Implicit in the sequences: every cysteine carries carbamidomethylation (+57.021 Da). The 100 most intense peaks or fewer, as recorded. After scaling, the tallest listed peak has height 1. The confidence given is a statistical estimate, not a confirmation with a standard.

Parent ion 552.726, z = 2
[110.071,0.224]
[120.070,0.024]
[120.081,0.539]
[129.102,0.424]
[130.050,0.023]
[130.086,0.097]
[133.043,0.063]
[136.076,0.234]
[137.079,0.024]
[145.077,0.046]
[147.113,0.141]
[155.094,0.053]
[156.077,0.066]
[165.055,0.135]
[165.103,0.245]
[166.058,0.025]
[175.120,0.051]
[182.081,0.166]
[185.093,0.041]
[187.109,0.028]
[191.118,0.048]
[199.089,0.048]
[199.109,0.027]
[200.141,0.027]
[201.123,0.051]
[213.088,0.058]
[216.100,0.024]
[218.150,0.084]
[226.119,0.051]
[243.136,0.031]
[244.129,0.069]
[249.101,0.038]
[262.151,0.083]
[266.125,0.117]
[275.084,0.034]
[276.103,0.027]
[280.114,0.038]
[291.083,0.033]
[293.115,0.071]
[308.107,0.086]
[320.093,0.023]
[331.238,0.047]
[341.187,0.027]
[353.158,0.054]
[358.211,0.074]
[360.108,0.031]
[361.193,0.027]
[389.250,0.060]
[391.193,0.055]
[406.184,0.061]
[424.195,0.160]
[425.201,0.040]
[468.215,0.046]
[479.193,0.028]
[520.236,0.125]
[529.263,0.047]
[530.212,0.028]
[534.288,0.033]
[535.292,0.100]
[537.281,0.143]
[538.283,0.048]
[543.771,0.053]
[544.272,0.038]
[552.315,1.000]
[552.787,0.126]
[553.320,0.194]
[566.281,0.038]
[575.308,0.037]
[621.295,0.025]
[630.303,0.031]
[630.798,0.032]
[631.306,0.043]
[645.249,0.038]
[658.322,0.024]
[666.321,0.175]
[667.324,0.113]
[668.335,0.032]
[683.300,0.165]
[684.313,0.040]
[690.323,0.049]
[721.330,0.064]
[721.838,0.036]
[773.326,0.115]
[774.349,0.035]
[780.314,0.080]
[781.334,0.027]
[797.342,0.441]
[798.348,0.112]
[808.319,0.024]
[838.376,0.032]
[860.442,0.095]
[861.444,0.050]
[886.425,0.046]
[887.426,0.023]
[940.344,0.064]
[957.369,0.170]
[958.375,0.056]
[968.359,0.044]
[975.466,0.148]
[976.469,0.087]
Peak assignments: 175.120 = y1 +R, 262.151 = y2 +S, 391.193 = y3 +E, 520.236 = y4 +E, 683.300 = y5 +Y, 797.342 = y6 +N, 957.369 = y7 +C, 479.193 = y7++, 308.107 = b2 +FC, 780.314 = y6-NH3, 940.344 = y7-NH3, 280.114 = a2, 120.081 = imm. F, 133.043 = imm. C(cam), 136.076 = imm. Y, 137.079 = imm. Y iso1, 798.348 = y6 iso1, 958.375 = y7 iso1
Peptide call: FCNYEESR (0.99)
Elemental formula: C46H65N13O17S
Theoretical neutral mass: 1103.4342 Da
Matched intensity: 27%
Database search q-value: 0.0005
Source protein: 4-aminobutyrate aminotransferase, mitochondrial isoform X1 (abat, A0AC58IH31)
Protein's organism: Danio rerio
Observed mass: 1103.437 Da
Specificity: one end was not made by the enzyme
Stretches of unproven order: none

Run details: Species: Danio rerio. Recorded for this sample: material: gut; genotype: wild type. The sample was digested using trypsin. Fragmentation was carried out by HCD, with Orbitrap Exploris 480 as the instrument.